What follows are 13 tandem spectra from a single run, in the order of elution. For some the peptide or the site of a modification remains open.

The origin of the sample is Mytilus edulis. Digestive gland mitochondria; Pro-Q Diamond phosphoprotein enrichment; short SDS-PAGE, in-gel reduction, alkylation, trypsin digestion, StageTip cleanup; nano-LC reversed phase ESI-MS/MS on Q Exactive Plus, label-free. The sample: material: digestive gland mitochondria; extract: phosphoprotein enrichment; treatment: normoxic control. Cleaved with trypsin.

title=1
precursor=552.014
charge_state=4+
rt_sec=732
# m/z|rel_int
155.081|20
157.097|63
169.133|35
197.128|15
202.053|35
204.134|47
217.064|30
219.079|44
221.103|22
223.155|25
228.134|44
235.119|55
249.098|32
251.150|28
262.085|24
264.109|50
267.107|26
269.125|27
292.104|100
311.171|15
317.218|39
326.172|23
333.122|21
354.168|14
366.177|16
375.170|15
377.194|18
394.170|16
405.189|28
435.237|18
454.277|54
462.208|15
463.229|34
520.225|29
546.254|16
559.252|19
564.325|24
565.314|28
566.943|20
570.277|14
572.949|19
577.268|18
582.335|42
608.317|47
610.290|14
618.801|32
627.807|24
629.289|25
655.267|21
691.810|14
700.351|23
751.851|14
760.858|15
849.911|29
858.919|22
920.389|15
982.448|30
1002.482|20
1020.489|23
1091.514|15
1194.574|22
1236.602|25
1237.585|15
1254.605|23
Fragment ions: 157.097 b2; 204.134 y2; 228.134 b3; 311.171 b4-CH4SO; 317.218 y3; 326.172 internal PVE; 333.122 internal AM[+15.9949]N; 366.177 internal VEH; 375.170 b4; 454.277 y4; 463.229 internal PVEH; 520.225 internal PHGGGN; 565.314 y5-NH3; 572.949 y16³⁺; 582.335 y5; 627.807 y12²⁺; 751.851 y14-H2O²⁺; 760.858 y14²⁺; 849.911 y16-H2O²⁺; 858.919 y16²⁺; 1020.489 y10; 1237.585 y12-NH3; 1254.605 y12
First choice: GVAM[+15.9949]NPVEHPHGGGNH[+15.9949]QHIGK
Probability: 0.60
Competing matches: other, probability 0.40

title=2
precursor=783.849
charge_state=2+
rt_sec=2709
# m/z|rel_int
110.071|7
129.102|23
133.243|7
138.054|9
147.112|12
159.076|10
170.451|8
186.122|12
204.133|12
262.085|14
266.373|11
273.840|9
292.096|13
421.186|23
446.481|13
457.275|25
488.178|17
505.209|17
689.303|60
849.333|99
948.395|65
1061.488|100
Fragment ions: 129.102 y1-H2O; 147.112 y1; 186.122 y2-H2O; 204.133 y2; 262.085 internal M[+15.9949]N; 292.096 b3; 421.186 y4; 488.178 b5-NH3; 505.209 b5; 689.303 y7; 849.333 y8; 948.395 y9; 1061.488 y10
First choice: SGM[+15.9949]NVLVC[+57.0215]GPNGC[+57.0215]GK via the M+1 peak
Probability: 0.99
Competing matches: none in contention
Matched intensity: 82%
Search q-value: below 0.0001

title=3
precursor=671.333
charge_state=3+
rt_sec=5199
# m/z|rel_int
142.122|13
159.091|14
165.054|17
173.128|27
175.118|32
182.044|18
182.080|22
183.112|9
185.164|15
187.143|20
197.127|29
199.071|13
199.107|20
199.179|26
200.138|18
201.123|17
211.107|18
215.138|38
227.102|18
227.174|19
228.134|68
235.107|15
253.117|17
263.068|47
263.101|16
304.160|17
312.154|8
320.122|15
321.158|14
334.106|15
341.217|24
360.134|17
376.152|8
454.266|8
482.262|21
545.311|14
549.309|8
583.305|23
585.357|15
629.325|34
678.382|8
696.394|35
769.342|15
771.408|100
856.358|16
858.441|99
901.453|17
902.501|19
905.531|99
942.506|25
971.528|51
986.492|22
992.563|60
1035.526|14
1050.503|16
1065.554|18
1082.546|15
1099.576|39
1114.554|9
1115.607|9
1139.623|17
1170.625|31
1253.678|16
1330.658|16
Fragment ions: 175.118 y1; 187.143 a2; 197.127 b2-H2O; 215.138 b2; 312.154 b3-H2O; 320.122 internal DFG; 360.134 internal C[+57.0215]AQ; 545.311 y4; 771.408 y6; 858.441 y7; 971.528 y8; 1082.546 y9-NH3; 1099.576 y9; 1170.625 y10; 1330.658 y11
First choice: LTDFGFC[+57.0215]AQLSPEQNKR via the M+1 peak
Probability: 0.99
Competing matches: none in contention
Matched intensity: 33%
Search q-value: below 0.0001

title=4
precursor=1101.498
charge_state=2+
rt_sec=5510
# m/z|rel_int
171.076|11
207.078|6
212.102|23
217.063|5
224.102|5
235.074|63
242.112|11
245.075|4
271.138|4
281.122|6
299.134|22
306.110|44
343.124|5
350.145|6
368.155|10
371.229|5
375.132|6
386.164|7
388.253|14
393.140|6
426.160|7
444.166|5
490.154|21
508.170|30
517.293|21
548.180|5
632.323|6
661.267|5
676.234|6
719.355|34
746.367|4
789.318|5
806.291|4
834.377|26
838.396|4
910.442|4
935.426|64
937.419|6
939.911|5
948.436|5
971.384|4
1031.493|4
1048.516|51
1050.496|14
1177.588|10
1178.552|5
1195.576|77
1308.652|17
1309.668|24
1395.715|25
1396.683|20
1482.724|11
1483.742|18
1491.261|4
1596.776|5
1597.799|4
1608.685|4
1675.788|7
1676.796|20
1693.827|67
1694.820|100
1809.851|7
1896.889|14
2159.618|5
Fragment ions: 171.076 b2-CH4SO; 207.078 a2; 212.102 internal PN; 217.063 b2-H2O; 235.074 b2; 242.112 b3-CH4SO; 245.075 internal DE; 281.122 internal PNS-H2O; 299.134 internal PNS; 306.110 b3; 371.229 y3-NH3; 375.132 b4-H2O; 386.164 internal PNSS; 388.253 y3; 393.140 b4; 490.154 b5-H2O; 508.170 b5; 517.293 y4; 632.323 y5; 719.355 y6; 806.291 b8; 834.377 y7; 838.396 y15-H2O²⁺; 935.426 y8; 939.911 y17-NH3²⁺; 948.436 y17²⁺; 1031.493 y9-NH3; 1048.516 y9; 1177.588 y10-H2O; 1178.552 y10-NH3; 1195.576 y10; 1308.652 y11; 1395.715 y12; 1482.724 y13; 1596.776 y14; 1675.788 y15-H2O; 1676.796 y15-NH3; 1693.827 y15; 1694.820 y15 iso1
First choice: M[+15.9949]SASDPNSSIFLTDSDEQIK via the M+1 peak
Probability: 0.99
Competing matches: none in contention
Matched intensity: 81%
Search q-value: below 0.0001

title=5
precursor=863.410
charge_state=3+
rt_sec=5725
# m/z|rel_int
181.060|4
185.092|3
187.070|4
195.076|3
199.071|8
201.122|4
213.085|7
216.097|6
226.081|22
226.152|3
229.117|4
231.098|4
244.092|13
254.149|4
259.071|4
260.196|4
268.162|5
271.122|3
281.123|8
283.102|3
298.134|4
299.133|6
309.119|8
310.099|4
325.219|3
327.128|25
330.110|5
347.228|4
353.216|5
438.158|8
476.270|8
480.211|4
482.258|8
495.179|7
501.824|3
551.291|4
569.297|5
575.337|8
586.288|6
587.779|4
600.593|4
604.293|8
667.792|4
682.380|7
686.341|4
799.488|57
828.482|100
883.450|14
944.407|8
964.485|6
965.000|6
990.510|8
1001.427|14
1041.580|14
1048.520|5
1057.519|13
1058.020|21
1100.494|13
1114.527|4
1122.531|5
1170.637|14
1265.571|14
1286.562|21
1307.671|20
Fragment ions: 187.070 internal EG; 201.122 internal SL; 213.085 internal TE-H2O; 216.097 a2; 226.081 b2-H2O; 229.117 internal VE; 231.098 internal TE; 244.092 b2; 254.149 internal VPG; 260.196 y2; 327.128 b3-H2O; 347.228 y3; 353.216 internal VPGV; 476.270 y4; 482.258 internal PGVVE; 575.337 y5; 828.482 y8; 964.485 y17²⁺; 1041.580 y10; 1048.520 y19-H2O²⁺; 1057.519 y19²⁺; 1058.020 y19²⁺ iso1; 1170.637 y11
First choice: ENTEGEYTNLEHENVPGVVESLK via the M+1 peak
Probability: 0.75
Competing matches: ENTEGEYTN[+0.9840]LEHENVPGVVESLK, probability 0.25

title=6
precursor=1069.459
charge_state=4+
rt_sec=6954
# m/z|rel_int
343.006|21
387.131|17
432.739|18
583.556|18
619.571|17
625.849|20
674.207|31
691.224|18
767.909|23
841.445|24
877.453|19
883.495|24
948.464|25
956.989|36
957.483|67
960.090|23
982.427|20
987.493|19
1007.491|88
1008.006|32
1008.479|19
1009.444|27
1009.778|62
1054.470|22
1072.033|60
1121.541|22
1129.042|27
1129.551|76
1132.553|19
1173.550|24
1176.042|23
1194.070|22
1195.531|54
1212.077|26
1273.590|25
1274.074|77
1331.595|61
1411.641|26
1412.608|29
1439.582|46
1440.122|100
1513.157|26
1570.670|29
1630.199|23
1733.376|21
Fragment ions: 625.849 y11²⁺; 674.207 b7-NH3; 691.224 b7; 767.909 y13²⁺; 841.445 y14²⁺; 883.495 y8; 948.464 y16-NH3²⁺; 956.989 y16²⁺; 957.483 y16²⁺ iso1; 1007.491 y17²⁺; 1009.444 y25³⁺; 1009.778 y25³⁺ iso1; 1072.033 y18²⁺; 1129.551 y19²⁺; 1194.070 y20²⁺; 1195.531 y30³⁺; 1274.074 y21²⁺; 1331.595 y22²⁺; 1440.122 y24²⁺; 1570.670 y26²⁺
First choice: GAGM[+15.9949]DNEPFSINFGC[+57.0215]DC[+57.0215]EN[+0.9840]ETC[+57.0215]AFHFNPRPNEGVVIR
Probability: 0.85
Competing matches: other, probability 0.15
Matched intensity: 61%
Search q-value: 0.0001

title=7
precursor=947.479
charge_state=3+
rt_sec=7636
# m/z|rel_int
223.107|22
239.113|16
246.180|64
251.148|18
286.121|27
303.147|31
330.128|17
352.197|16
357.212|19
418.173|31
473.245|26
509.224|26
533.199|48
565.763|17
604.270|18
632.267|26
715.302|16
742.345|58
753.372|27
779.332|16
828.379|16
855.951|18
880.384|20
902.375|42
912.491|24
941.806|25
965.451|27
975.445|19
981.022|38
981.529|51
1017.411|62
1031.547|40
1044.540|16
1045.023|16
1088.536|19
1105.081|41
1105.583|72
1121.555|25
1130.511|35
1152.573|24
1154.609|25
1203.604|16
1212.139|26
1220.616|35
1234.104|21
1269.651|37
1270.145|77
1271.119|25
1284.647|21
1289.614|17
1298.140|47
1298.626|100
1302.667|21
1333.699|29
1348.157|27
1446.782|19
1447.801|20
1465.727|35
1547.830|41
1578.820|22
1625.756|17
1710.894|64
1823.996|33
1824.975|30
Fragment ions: 239.113 internal TH; 246.180 y2; 251.148 internal HL; 286.121 b2-NH3; 303.147 b2; 330.128 internal DDV; 352.197 internal THL; 357.212 y3-H2O; 418.173 b3; 509.224 b8²⁺; 533.199 b4; 565.763 b9²⁺; 604.270 a5; 632.267 b5; 753.372 y6; 779.332 b6; 855.951 y14²⁺; 880.384 b7; 912.491 y15²⁺; 941.806 parent-NH3³⁺; 965.451 y8; 981.022 y16²⁺; 981.529 y16²⁺ iso1; 1031.547 y17²⁺; 1105.081 y18²⁺; 1105.583 y18²⁺ iso1; 1121.555 y9; 1130.511 b9; 1154.609 y19²⁺; 1203.604 y10-NH3; 1212.139 y20²⁺; 1220.616 y10; 1269.651 y21²⁺; 1270.145 y21²⁺ iso1; 1289.614 b21-NH3²⁺; 1333.699 y11; 1446.782 y12; 1547.830 y13; 1710.894 y14; 1823.996 y15
First choice: C[+71.0371]KDDVFTHLYTLIVRPDNTYEVK
Probability: 0.75
Competing matches: other, probability 0.25

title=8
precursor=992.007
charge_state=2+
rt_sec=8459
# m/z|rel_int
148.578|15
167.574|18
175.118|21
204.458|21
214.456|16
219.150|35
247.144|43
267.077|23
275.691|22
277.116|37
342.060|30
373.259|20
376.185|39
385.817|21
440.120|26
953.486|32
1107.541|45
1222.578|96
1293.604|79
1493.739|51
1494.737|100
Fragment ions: 175.118 y1; 219.150 a2; 247.144 b2; 277.116 internal FE; 376.185 b3; 1107.541 y9; 1222.578 y10; 1293.604 y11; 1493.739 y13; 1494.737 y13 iso1
First choice: VFEISLADLQNDEVSFR via the M+1 peak
Probability: 0.90
Competing matches: none in contention
Matched intensity: 69%
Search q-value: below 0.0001

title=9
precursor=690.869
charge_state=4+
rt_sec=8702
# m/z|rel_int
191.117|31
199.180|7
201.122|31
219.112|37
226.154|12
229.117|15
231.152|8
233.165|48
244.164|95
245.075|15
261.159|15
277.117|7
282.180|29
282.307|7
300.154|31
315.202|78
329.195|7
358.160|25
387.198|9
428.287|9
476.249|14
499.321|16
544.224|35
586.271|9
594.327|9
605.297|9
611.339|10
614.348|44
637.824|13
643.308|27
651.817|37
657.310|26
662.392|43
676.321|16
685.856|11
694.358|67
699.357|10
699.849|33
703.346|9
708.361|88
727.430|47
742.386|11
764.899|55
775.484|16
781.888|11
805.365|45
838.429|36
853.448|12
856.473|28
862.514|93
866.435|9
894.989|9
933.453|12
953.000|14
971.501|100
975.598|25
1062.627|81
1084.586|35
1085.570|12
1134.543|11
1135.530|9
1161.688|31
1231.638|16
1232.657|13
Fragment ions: 191.117 internal AF-CO; 201.122 internal ID-CO; 219.112 internal AF; 226.154 y2-H2O; 229.117 internal ID; 233.165 internal IF-CO; 244.164 y2; 245.075 internal DE; 261.159 internal IF; 277.117 internal FE; 282.180 internal PAI; 300.154 internal LDA; 315.202 y3; 329.195 b3-H2O; 358.160 internal IDE; 428.287 y4; 476.249 b4; 499.321 y5; 605.297 b5; 614.348 y6; 643.308 b12-NH3²⁺; 651.817 b12²⁺; 676.321 b6; 699.357 b13-H2O²⁺; 699.849 b13-NH3²⁺; 708.361 b13²⁺; 727.430 y7; 764.899 b14²⁺; 805.365 b7; 838.429 b15²⁺; 856.473 y8; 894.989 b16²⁺; 933.453 b8; 971.501 y9; 1084.586 y10; 1134.543 b10; 1231.638 y11
First choice: KAFEEAEKNSPAIIFIDELDAIAPK via the M+1 peak
Probability: 0.99
Competing matches: none in contention
Matched intensity: 66%
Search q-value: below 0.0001

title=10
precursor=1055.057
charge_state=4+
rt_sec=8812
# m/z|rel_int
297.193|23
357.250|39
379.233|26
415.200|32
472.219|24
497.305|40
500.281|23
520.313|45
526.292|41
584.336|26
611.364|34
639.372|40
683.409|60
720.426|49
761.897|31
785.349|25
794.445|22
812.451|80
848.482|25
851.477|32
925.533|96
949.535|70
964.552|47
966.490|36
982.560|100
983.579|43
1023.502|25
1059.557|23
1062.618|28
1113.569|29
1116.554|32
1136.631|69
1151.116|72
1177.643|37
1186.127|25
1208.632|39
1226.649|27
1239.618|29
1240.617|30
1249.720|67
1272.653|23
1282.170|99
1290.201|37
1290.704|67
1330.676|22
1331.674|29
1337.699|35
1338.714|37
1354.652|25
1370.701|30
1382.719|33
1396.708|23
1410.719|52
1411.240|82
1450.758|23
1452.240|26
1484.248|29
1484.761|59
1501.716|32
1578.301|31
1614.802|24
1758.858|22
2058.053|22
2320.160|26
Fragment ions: 357.250 y3; 415.200 internal PGIM[+15.9949]; 472.219 internal PGIM[+15.9949]G; 497.305 b5; 520.313 y4; 584.336 b6; 639.372 internal PLSVEL; 683.409 b7; 720.426 y6; 761.897 b16-H2O²⁺; 794.445 b8-H2O; 812.451 b8; 848.482 y7; 925.533 b9; 949.535 y8; 964.552 b10-H2O; 982.560 b10; 1062.618 y9; 1136.631 b12; 1151.116 y20²⁺; 1177.643 y10; 1208.632 y21²⁺; 1240.617 y34³⁺; 1249.720 b13; 1282.170 y22²⁺; 1290.704 b25²⁺; 1337.699 y11; 1338.714 y23²⁺; 1410.719 y25²⁺; 1450.758 y12; 1484.248 y26²⁺; 1484.761 y26²⁺ iso1; 1758.858 y32-NH3²⁺; 2058.053 y38²⁺
First choice: TGKPLSVELGPGIM[+15.9949]GSIFDGIQRPLADIC[+57.0215]DITQSIYIPK via the M+1 peak
Probability: 0.99
Competing matches: none in contention
Matched intensity: 64%
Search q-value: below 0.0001

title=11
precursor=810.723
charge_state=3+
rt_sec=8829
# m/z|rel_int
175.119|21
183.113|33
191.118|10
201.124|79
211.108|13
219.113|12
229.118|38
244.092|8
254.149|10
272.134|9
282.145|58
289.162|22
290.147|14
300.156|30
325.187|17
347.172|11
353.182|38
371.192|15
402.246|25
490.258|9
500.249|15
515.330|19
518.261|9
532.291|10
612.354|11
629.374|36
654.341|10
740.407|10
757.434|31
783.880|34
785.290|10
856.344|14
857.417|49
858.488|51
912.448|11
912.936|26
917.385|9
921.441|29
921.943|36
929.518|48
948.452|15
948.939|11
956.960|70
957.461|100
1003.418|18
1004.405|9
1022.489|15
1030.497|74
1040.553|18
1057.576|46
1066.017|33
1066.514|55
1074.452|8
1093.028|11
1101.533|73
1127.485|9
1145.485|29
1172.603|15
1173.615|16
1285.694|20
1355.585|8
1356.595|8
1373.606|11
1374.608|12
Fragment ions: 175.119 y1; 191.118 internal AF-CO; 201.124 a2; 211.108 b2-H2O; 219.113 internal AF; 229.118 b2; 244.092 internal DQ; 272.134 y2-NH3; 282.145 b3-H2O; 289.162 y2; 300.156 b3; 347.172 internal FAQ; 353.182 b4-H2O; 371.192 b4; 402.246 y3; 500.249 b5-H2O; 515.330 y4; 518.261 b5; 612.354 y5-NH3; 629.374 y5; 740.407 y6-NH3; 757.434 y6; 783.880 y14²⁺; 857.417 y15²⁺; 858.488 y7; 912.936 y16-NH3²⁺; 921.441 b9; 929.518 y8; 948.452 y17-NH3²⁺; 956.960 y17²⁺; 957.461 y17²⁺ iso1; 1030.497 y18²⁺; 1040.553 y9-NH3; 1057.576 y9; 1066.017 y19²⁺; 1066.514 y19²⁺ iso1; 1093.028 y20-NH3²⁺; 1101.533 y20²⁺; 1127.485 b11-H2O; 1145.485 b11; 1172.603 y10; 1173.615 y10 iso1; 1285.694 y11; 1355.585 b13-H2O; 1356.595 b13-H2O iso1; 1373.606 b13; 1374.608 b13 iso1
First choice: EVAAFAQFGSDLDQATQNLLNR + a sodium ion in place of a proton (+21.982 Da) (site open)
Probability: 0.90
Competing matches: none in contention

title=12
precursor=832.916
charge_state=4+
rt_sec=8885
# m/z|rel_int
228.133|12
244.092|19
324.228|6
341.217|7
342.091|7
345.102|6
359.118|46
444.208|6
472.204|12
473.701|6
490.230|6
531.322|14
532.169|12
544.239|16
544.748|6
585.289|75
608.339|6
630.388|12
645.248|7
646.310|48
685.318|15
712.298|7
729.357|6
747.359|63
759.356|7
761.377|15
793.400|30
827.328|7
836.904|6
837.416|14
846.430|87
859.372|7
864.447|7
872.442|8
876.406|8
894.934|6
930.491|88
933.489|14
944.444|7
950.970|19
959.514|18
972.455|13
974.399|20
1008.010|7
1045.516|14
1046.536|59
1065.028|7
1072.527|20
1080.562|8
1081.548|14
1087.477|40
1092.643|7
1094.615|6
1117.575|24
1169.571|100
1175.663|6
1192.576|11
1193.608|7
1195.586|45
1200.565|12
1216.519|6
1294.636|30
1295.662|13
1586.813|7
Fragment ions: 341.217 internal LIN; 490.230 internal NDFL; 531.322 y5; 544.239 b9²⁺; 630.388 y6; 712.298 b6; 793.400 y15²⁺; 827.328 b7; 836.904 y16²⁺; 933.489 y9; 950.970 y18²⁺; 974.399 b8; 1080.562 y10; 1087.477 b9; 1195.586 y11; 1200.565 b10
First choice: DPDNRNDFLINLIDSPGHVDFSSEVTAALR via the M+1 peak
Probability: 0.80
Competing matches: DPDNRNDFLIN[+0.9840]LIDSPGHVDFSSEVTAALR, probability 0.05

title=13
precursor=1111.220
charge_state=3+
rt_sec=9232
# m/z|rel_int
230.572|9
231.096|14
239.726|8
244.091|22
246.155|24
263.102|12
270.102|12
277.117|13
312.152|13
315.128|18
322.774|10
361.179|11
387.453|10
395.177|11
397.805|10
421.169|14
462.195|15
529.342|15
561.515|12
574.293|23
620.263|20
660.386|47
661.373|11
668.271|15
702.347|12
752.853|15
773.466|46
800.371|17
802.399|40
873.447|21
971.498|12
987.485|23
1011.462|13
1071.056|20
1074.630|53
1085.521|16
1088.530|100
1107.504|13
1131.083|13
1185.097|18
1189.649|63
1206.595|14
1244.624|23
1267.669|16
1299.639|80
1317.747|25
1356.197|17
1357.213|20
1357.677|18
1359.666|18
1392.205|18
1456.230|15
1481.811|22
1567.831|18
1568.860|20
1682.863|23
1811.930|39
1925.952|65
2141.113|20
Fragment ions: 315.128 internal DQA; 421.169 b4; 462.195 internal AFDQ; 529.342 y4; 620.263 b6; 660.386 y5; 773.466 y6; 1074.630 y9; 1189.649 y10; 1299.639 y22²⁺; 1317.747 y11; 1356.197 y23²⁺; 1567.831 y13; 1682.863 y14; 1811.930 y15; 1925.952 y16
First choice: SAFDQAITELDTLNEDSYKDSTLIMQLLR via the M+1 peak
Probability: 0.90
Competing matches: none in contention
Matched intensity: 42%
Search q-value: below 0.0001